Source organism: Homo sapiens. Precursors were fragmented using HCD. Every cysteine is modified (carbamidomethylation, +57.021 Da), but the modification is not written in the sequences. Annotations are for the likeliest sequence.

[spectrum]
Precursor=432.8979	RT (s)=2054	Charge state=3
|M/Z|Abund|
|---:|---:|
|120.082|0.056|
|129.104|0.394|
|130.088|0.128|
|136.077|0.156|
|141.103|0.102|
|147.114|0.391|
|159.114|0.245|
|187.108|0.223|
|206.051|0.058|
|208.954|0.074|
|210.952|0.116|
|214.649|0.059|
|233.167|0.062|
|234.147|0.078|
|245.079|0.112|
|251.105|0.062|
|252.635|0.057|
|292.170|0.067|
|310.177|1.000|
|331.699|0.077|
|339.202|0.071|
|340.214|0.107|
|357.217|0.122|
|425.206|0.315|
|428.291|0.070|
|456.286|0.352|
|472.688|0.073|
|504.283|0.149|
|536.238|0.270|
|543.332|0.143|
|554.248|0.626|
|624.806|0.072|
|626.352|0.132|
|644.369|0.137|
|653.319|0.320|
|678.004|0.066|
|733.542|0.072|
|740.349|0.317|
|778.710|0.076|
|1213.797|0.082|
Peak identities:
129.104 y1-H2O
130.088 y1-NH3
136.077 immonium Y
147.114 y1
159.114 SV-CO internal
187.108 SV internal
245.079 ED internal
292.170 y2-H2O
310.177 y2
339.202 b3-H2O
357.217 b3
425.206 y3
428.291 a4
456.286 b4
536.238 y4-H2O
554.248 y4
626.352 b6-H2O
644.369 b6
653.319 y5
740.349 y6
Peptide: KLDVTSVEDYK [very high]
Modified residues: none
Precursor mass error: +8.4 ppm
Backbone bonds with an ion: 8 of 10
From protein: T-complex protein 1 subunit epsilon (CCT5, P48643)
Protein positions: 265-275
Species: Homo sapiens
Observed mass: 1295.672 Da